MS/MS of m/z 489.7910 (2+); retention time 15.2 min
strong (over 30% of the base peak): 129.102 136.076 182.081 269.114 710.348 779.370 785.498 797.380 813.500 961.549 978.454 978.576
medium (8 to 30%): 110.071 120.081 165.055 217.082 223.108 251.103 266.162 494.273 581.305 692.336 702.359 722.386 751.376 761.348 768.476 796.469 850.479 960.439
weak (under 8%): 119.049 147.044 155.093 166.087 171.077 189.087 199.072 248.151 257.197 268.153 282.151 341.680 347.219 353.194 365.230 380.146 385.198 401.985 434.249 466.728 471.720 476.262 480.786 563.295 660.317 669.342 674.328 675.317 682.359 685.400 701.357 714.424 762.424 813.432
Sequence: KKTKGGNVF (high, 90%)
Modified residues: none | Elemental formula: C44H75N13O12 | Calculated monoisotopic mass: 977.5658 Da | Mass error: +1.7 ppm | Intensity explained: 24% | Taxon: Homo sapiens | Observed mass: 977.567 Da | Order not shown by the fragments: T3-N7
Interpreted peaks:
120.08,immonium F
166.09,y1
257.20,b2
480.79,parent-H2O²⁺
714.42,b7
722.39,y7
785.50,a8
796.47,b8-NH3
813.50,b8
850.48,y8
978.58,parent
Another precursor seems to contribute: HKVESESY (2+, m/z 489.73): y1 182.08, b2 266.16, y2 269.11, b3 365.23, b4 494.27, b5 581.31, b6 710.35, b7 797.38

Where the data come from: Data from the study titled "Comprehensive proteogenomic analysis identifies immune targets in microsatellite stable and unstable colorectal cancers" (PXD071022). Sampled organism(s): Homo sapiens. Sample conditions: material: primary tumor tissue (colon); clinical group: colorectal adenocarcinoma; extract: HLA class I peptides (W6/32 immunoprecipitation). The experiment did not involve protease digestion of the sample. Data acquired on Orbitrap Ascend.